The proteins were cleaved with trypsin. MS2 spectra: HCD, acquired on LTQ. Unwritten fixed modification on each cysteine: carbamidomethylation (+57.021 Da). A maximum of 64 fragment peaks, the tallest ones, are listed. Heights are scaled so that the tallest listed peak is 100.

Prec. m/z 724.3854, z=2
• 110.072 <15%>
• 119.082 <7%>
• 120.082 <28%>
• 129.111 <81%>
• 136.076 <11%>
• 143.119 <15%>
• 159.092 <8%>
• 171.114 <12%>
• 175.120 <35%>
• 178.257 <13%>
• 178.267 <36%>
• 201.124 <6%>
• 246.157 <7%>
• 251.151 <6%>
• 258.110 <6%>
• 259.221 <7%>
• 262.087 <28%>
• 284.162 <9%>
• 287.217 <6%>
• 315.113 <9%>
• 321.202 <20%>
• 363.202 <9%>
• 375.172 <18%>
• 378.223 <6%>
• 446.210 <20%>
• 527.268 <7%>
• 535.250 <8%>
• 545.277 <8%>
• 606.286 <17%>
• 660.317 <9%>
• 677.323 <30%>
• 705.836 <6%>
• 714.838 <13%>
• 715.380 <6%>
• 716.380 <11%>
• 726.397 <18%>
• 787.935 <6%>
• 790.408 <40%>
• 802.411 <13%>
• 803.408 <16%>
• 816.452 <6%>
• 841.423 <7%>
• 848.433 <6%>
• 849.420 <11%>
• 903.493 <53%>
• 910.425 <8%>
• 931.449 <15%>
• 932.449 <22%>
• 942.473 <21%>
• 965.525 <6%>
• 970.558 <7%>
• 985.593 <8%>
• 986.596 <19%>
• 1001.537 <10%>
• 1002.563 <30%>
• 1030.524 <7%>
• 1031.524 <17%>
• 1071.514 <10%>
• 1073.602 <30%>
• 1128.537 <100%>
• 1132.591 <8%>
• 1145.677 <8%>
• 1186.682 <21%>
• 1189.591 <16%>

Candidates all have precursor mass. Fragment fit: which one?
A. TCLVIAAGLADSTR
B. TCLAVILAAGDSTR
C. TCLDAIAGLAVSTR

The answer is B. b and y ions with a match: 8 for A, 14 for B and 6 for C.

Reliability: very high, 99%
Identified fragments: y1 = 175.120, b2 = 262.087, y3 = 363.202, b3 = 375.172, b4 = 446.210, b5-H2O = 527.268, y5 = 535.250, b5 = 545.277, y6 = 606.286, y7 = 677.323, precursor-H2O²⁺ = 715.380, y8 = 790.408, y9 = 903.493, y10 = 1002.563, y11 = 1073.602, y12 = 1186.682